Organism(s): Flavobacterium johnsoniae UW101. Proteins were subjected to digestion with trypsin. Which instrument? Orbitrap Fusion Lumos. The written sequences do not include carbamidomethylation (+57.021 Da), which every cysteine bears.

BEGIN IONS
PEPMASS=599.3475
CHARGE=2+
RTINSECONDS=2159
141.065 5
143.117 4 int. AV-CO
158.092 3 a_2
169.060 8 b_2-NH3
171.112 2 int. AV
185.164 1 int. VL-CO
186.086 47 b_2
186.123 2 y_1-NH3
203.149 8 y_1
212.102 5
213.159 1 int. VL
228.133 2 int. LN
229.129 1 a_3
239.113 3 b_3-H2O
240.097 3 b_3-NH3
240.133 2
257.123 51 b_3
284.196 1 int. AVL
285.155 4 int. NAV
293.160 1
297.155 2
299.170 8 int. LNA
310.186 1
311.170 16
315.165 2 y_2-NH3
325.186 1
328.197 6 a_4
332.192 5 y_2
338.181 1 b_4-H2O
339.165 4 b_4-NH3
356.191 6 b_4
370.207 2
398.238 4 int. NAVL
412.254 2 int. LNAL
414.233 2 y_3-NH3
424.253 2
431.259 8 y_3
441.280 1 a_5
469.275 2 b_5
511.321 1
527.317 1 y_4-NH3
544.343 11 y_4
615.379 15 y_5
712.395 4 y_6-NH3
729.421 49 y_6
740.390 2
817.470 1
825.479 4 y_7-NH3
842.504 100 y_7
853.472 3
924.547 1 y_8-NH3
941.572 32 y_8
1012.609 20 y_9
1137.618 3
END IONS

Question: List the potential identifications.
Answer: ANAVLNALVER(+28.03) - high

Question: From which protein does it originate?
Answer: OmpA/MotB domain protein (Fjoh_0697, A5FM39), residues 431 to 441.

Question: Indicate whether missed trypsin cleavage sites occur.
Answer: Count: 0.